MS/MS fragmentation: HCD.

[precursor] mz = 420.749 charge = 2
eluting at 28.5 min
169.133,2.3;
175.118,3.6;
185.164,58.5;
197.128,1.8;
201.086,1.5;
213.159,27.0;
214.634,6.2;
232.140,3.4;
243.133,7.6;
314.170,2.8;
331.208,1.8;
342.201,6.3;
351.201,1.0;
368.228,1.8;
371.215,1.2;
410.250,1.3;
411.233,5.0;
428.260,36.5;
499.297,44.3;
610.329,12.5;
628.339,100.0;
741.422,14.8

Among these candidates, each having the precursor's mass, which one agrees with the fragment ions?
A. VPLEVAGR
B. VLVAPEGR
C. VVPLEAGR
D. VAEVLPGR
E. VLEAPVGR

E fits best. Matching b and y ions: 5 for A, 6 for B, 4 for C, 4 for D and 11 for E.

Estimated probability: 99%
Ions assigned:
169.13: int(PV-CO)
175.12: y1
185.16: a2
197.13: int(PV)
201.09: int(EA)
213.16: b2
214.63: y4²⁺
232.14: y2
243.13: int(LE)
314.17: int(LEA)
331.21: y3
342.20: b3
371.22: y7²⁺
410.25: y4-H2O
411.23: y4-NH3
428.26: y4
499.30: y5
610.33: y6-H2O
628.34: y6
741.42: y7